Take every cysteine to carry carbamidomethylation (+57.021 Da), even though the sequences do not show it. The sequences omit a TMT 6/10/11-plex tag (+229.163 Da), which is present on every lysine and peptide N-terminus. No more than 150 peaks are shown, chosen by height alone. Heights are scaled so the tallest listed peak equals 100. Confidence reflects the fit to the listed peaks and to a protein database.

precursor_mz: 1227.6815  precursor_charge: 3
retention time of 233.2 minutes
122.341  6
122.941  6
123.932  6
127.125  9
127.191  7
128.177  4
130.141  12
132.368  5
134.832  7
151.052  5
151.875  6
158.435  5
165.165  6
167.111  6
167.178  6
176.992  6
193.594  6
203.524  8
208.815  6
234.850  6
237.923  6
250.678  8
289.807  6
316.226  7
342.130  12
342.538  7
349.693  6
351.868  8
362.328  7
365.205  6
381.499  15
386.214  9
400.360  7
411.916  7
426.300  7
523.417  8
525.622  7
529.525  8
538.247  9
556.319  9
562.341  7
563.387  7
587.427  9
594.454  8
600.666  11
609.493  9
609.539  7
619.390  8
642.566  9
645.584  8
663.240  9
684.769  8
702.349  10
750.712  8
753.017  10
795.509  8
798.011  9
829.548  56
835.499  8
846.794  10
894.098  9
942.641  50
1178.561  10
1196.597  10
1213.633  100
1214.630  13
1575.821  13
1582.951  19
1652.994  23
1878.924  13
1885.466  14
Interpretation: KIEIPSGGLLDAPEDLTFLPGFNLEGIPNR
Conf.: 60%
Neutral mass: 3680.023 Da
Annotated peaks: reporter ion at 127.125, reporter ion at 130.141, internal PED at 342.130, y3 at 386.214, y5 at 556.319, b1 at 587.427, b3 at 829.548, b4 at 942.641, y11-NH3 at 1196.597, y11 at 1213.633, y11 isotope at 1214.630, b12 at 1652.994

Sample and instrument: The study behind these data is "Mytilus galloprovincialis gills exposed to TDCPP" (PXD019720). Organism: Mytilus galloprovincialis. Conditions of this sample: run type: fraction series; material: gills; mixed conditions: control, solvent control (acetone) and TDCPP 10 µg/L at 7 and 28 days; extract: high pH reversed-phase peptide fraction; fraction: fraction 6. The protease used was trypsin. Tandem mass spectra were obtained on LTQ Orbitrap Elite.